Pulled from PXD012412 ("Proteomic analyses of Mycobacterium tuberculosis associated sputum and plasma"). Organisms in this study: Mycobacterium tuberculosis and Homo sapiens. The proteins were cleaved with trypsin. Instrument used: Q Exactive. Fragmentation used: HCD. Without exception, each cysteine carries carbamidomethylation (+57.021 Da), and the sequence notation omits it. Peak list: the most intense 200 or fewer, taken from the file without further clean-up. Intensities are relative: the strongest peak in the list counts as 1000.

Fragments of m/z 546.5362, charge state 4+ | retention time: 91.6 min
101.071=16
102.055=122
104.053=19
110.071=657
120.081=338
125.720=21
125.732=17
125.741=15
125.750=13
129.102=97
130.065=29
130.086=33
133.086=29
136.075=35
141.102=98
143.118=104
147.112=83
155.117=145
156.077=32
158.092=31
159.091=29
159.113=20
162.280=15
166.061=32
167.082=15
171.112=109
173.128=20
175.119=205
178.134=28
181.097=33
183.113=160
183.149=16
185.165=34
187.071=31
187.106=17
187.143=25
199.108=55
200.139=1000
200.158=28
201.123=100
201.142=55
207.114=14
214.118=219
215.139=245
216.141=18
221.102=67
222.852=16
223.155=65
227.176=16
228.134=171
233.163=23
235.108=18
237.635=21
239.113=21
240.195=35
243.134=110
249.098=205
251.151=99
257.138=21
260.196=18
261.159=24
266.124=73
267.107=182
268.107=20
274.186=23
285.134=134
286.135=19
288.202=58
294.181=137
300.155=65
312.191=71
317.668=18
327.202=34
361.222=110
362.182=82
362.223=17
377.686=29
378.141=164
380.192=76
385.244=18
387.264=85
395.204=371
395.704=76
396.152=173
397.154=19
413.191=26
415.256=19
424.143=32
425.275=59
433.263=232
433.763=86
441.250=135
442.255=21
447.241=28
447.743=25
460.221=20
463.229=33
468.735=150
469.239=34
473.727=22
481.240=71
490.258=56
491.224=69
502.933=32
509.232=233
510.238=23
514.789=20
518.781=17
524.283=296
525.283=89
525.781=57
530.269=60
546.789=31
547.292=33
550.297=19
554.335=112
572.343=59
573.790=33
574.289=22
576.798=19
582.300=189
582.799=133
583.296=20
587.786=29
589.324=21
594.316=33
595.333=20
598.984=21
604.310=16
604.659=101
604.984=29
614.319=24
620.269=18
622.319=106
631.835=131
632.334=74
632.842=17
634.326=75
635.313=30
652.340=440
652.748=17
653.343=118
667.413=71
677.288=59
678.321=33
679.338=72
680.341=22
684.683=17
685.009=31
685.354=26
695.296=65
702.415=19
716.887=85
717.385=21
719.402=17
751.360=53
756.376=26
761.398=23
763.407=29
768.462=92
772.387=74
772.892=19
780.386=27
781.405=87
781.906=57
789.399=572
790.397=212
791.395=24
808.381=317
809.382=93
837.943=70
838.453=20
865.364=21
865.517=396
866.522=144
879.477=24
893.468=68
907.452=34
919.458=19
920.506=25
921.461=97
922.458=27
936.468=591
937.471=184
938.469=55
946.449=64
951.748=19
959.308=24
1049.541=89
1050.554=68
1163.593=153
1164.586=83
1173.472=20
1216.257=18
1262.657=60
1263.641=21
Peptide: LEEHLEGIVNIFHQYSVR [confident, 99%]
Modified residues: none
Formula: C99H151N27O29
Monoisotopic mass: 2182.1171 Da
Explained intensity: 69%
Bonds covered: 16 of 17
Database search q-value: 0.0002
Species: Homo sapiens
Residues the ladder does not order: L1-E2
Assignments: [(200.139, "NI-CO internal"), (110.071, "imm(H)"), (936.468, "y7"), (789.399, "y6"), (652.340, "y5"), (395.204, "y6^2+"), (120.081, "imm(F)"), (808.381, "b7"), (524.283, "y4"), (215.139, "a2"), (509.232, "b4"), (214.118, "VN internal"), (790.397, "y6 iso1"), (249.098, "EH-H2O internal"), (175.119, "y1"), (582.300, "y9^2+"), (937.471, "y7 iso1"), (267.107, "EH internal"), (396.152, "EEH internal"), (228.134, "NI internal"), (378.141, "EEH-H2O internal"), (1163.593, "y9"), (468.735, "y7^2+"), (285.134, "FH internal"), (582.799, "y9^2+ iso1"), (631.835, "y10^2+"), (102.055, "imm(E)"), (653.343, "y5 iso1"), (243.134, "b2"), (361.222, "y3"), (171.112, "GI internal"), (622.319, "b5"), (143.118, "GI-CO internal"), (604.659, "y15^3+"), (251.151, "HL internal"), (921.461, "b8"), (809.382, "b7 iso1"), (525.283, "y4 iso1"), (1049.541, "y8"), (781.405, "y13^2+"), (716.887, "y12^2+"), (362.182, "EHL-H2O internal"), (380.192, "EHL internal"), (395.704, "y6^2+ iso1"), (634.326, "y5-H2O"), (632.334, "y10^2+ iso1"), (266.124, "HQ internal"), (481.240, "a4"), (837.943, "y14^2+"), (491.224, "b4-H2O"), (1050.554, "y8 iso1"), (893.468, "a8"), (223.155, "HL-CO internal"), (300.155, "LEG internal"), (1262.657, "y10"), (781.906, "y13^2+ iso1"), (938.469, "y7 iso2"), (201.142, "NI-CO internal iso1"), (751.360, "b6"), (136.075, "imm(Y)"), (327.202, "IVN internal"), (469.239, "y7^2+ iso1"), (573.790, "y9-NH3^2+"), (187.071, "EG internal"), (158.092, "y1-NH3"), (635.313, "y5-NH3"), (780.386, "a7"), (922.458, "b8 iso1"), (413.191, "FHQ internal"), (791.395, "y6 iso2"), (261.159, "IF internal"), (510.238, "b4 iso1"), (274.186, "y2"), (233.163, "IF-CO internal"), (574.289, "y9-NH3^2+ iso1"), (717.385, "y12^2+ iso1"), (239.113, "EH-CO internal"), (257.138, "FH-CO internal"), (838.453, "y14^2+ iso1"), (583.296, "y9^2+ iso2"), (159.113, "SV-CO internal"), (460.221, "y7-NH3^2+"), (397.154, "EEH internal iso1"), (286.135, "FH internal iso1"), (216.141, "a2 iso1"), (317.668, "y5-H2O^2+"), (187.106, "SV internal"), (362.223, "y3 iso1"), (101.071, "imm(Q)"), (604.310, "b5-H2O")]